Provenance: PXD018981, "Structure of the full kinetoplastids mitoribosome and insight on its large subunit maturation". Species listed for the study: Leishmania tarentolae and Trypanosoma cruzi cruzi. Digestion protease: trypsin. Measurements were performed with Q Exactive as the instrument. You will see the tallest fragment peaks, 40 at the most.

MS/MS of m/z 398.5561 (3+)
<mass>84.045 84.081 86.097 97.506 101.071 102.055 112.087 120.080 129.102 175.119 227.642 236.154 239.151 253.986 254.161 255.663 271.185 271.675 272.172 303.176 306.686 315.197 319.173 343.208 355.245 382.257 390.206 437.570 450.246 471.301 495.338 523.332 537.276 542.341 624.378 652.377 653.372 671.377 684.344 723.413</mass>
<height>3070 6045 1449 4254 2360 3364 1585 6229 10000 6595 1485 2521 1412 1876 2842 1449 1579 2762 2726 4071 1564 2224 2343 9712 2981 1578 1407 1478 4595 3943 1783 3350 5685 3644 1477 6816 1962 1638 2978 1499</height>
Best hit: RPKQFSFGAR
Match confidence: confident, 99%
Alternative assignments: none found
Elemental formula: C54H84N18O13; Precursor mass error: -0.0 ppm; Share of listed intensity explained: 40%; Bond coverage: 7 of 9
Interpreted peaks: 175.119 (y1), 120.080 (immonium F), 84.081 (immonium K-NH3), 537.276 (y5), 450.246 (y4), 303.176 (y3), 84.045 (immonium Q-NH3), 684.344 (y6), 254.161 (b2), 236.154 (b2-H2O), 101.071 (immonium Q), 112.087 (immonium R-NH3), 382.257 (b3), 255.663 (b4(2+))